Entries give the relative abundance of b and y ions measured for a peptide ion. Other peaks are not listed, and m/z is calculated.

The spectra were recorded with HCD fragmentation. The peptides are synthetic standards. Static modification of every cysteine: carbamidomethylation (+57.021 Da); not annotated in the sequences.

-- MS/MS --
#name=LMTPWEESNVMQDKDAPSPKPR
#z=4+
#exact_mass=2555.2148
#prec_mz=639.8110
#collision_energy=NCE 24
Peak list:
> mz:175.119 int:2.4 y1
> mz:245.132 int:27.1 b2
> mz:249.163 int:2.1 y4++
> mz:346.180 int:22.6 b3
> mz:376.724 int:7.0 y7++
> mz:457.235 int:4.7 y12+++
> mz:555.799 int:3.3 y10++
> mz:557.282 int:3.0 y15+++
> mz:600.297 int:2.9 y16+++
> mz:619.828 int:4.1 y11++
> mz:643.311 int:6.3 y17+++
> mz:685.348 int:8.8 y12++
> mz:705.337 int:14.3 y18+++
> mz:737.688 int:100.0 y19+++
> mz:752.441 int:6.4 y7
> mz:771.371 int:53.2 y20+++
> mz:835.420 int:4.2 y15++
> mz:899.941 int:3.7 y16++
> mz:964.463 int:5.9 y17++
> mz:1057.502 int:3.8 y18++

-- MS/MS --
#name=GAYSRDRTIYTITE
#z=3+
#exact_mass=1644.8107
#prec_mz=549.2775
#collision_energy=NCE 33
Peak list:
> mz:129.066 int:1.0 b2
> mz:148.060 int:67.4 y1
> mz:249.108 int:59.9 y2
> mz:292.129 int:0.5 b3
> mz:403.699 int:2.3 b7++
> mz:454.223 int:2.9 b8++
> mz:510.765 int:5.1 b9++
> mz:535.262 int:0.9 b5
> mz:592.296 int:15.9 b10++
> mz:642.820 int:100.0 b11++
> mz:650.289 int:5.8 b6
> mz:677.852 int:10.2 y11++
> mz:699.362 int:50.0 b12++
> mz:749.886 int:20.1 b13++
> mz:759.383 int:0.8 y12++
> mz:1284.633 int:0.9 b11

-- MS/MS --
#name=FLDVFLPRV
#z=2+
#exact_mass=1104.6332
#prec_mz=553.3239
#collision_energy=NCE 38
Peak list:
> mz:261.160 int:23.3 b2
> mz:274.187 int:1.8 y2
> mz:371.240 int:24.4 y3
> mz:376.187 int:30.0 b3
> mz:475.255 int:1.7 b4
> mz:484.324 int:20.8 y4
> mz:631.393 int:72.3 y5
> mz:730.461 int:42.6 y6
> mz:845.488 int:100.0 y7
> mz:958.572 int:12.1 y8

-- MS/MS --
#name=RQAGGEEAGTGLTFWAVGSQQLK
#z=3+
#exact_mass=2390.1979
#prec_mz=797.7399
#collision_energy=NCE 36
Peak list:
> mz:147.113 int:58.5 y1
> mz:260.197 int:23.8 y2
> mz:564.276 int:17.3 b12++
> mz:599.290 int:18.6 b6
> mz:603.346 int:27.1 y5
> mz:660.367 int:100.0 y6
> mz:728.332 int:54.0 b7
> mz:759.436 int:65.2 y7
> mz:781.373 int:22.3 b15++
> mz:799.369 int:30.5 b8
> mz:830.473 int:69.5 y8
> mz:856.391 int:24.0 b9
> mz:957.438 int:24.2 b10
> mz:1014.460 int:54.8 b11
> mz:1016.552 int:42.9 y9
> mz:1127.544 int:23.3 b12
> mz:1228.592 int:22.3 b13
> mz:1375.660 int:19.8 b14

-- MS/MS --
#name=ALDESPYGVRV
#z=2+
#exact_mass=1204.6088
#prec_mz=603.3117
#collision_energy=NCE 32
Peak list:
> mz:118.086 int:1.8 y1
> mz:185.128 int:100.0 b2
> mz:274.187 int:27.9 y2
> mz:300.155 int:73.2 b3
> mz:345.700 int:31.7 y6++
> mz:373.256 int:10.3 y3
> mz:389.216 int:15.2 y7++
> mz:429.198 int:5.6 b4
> mz:430.277 int:49.3 y4
> mz:516.230 int:5.7 b5
> mz:593.341 int:48.0 y5

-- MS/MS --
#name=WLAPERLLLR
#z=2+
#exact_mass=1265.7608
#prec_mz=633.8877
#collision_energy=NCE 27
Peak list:
> mz:175.119 int:100.0 y1
> mz:288.203 int:5.9 y2
> mz:300.171 int:66.7 b2
> mz:335.740 int:28.4 y5++
> mz:371.208 int:30.7 b3
> mz:448.787 int:34.8 y7++
> mz:484.306 int:27.3 y8++
> mz:514.371 int:10.9 y4
> mz:540.848 int:11.8 y9++
> mz:597.303 int:18.9 b5
> mz:670.472 int:19.4 y5
> mz:896.568 int:8.6 y7
> mz:1092.656 int:80.7 b9

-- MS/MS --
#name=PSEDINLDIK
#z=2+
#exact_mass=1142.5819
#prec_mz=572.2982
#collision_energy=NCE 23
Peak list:
> mz:147.113 int:23.4 y1
> mz:185.092 int:25.9 b2
> mz:260.197 int:100.0 y2
> mz:314.135 int:6.9 b3
> mz:375.224 int:2.9 y3
> mz:429.162 int:17.8 b4
> mz:488.308 int:3.7 y4
> mz:542.246 int:12.2 b5
> mz:602.351 int:17.6 y5
> mz:715.435 int:12.2 y6
> mz:830.462 int:19.8 y7
> mz:884.400 int:84.1 b8
> mz:959.504 int:47.6 y8
> mz:1046.536 int:65.2 y9

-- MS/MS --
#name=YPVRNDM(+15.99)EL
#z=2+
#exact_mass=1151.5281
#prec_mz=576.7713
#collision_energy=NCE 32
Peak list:
> mz:132.102 int:28.2 y1
> mz:261.123 int:36.6 b2
> mz:373.185 int:42.2 b6++
> mz:446.703 int:28.4 b7++
> mz:495.240 int:60.4 y8++
> mz:511.224 int:20.1 b8++
> mz:516.293 int:13.7 b4
> mz:630.336 int:9.1 b5
> mz:745.363 int:60.9 b6
> mz:793.351 int:34.9 y6
> mz:892.398 int:100.0 b7
> mz:892.419 int:100.0 y7
> mz:989.472 int:85.1 y8
> mz:1021.441 int:36.6 b8

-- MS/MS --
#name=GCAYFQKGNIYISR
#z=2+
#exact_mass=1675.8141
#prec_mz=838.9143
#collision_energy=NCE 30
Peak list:
> mz:175.119 int:10.1 y1
> mz:218.059 int:20.5 b2
> mz:262.151 int:19.9 y2
> mz:289.096 int:61.1 b3
> mz:375.235 int:12.2 y3
> mz:452.160 int:17.6 b4
> mz:475.775 int:6.2 y8++
> mz:538.298 int:20.7 y4
> mz:539.804 int:4.5 y9++
> mz:599.228 int:14.5 b5
> mz:613.338 int:20.5 y10++
> mz:651.382 int:8.3 y5
> mz:694.870 int:30.0 y11++
> mz:727.287 int:6.9 b6
> mz:730.388 int:24.2 y12++
> mz:765.425 int:9.9 y6
> mz:810.404 int:8.6 y13++
> mz:822.447 int:100.0 y7
> mz:855.382 int:2.6 b7
> mz:912.403 int:4.1 b8
> mz:950.542 int:67.9 y8
> mz:1026.446 int:3.7 b9
> mz:1078.600 int:56.8 y9
> mz:1139.530 int:5.8 b10
> mz:1225.669 int:51.1 y10
> mz:1302.594 int:2.9 b11
> mz:1388.732 int:14.2 y11
> mz:1415.678 int:2.5 b12
> mz:1459.769 int:9.9 y12

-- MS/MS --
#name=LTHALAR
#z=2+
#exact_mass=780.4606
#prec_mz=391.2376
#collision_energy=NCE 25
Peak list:
> mz:175.119 int:19.0 y1
> mz:215.139 int:6.6 b2
> mz:284.172 int:100.0 y5++
> mz:334.696 int:40.5 y6++
> mz:352.198 int:7.8 b3
> mz:359.240 int:10.2 y3
> mz:423.235 int:4.9 b4
> mz:430.277 int:37.3 y4
> mz:536.319 int:4.8 b5
> mz:567.336 int:28.7 y5
> mz:668.384 int:8.1 y6

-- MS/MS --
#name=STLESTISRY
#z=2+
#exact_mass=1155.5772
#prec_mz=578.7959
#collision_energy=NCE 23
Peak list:
> mz:182.081 int:2.9 y1
> mz:189.087 int:26.5 b2
> mz:302.171 int:13.2 b3
> mz:338.182 int:5.1 y2
> mz:363.693 int:0.5 y6++
> mz:425.214 int:25.5 y3
> mz:428.214 int:1.1 y7++
> mz:431.214 int:27.5 b4
> mz:484.756 int:28.2 y8++
> mz:488.259 int:4.3 b9++
> mz:518.246 int:10.0 b5
> mz:535.280 int:3.7 y9++
> mz:538.298 int:38.5 y4
> mz:619.293 int:3.1 b6
> mz:639.346 int:49.9 y5
> mz:726.378 int:100.0 y6
> mz:732.377 int:1.7 b7
> mz:819.409 int:2.7 b8
> mz:855.421 int:64.0 y7
> mz:968.505 int:33.8 y8
> mz:975.511 int:3.1 b9
> mz:1069.552 int:0.4 y9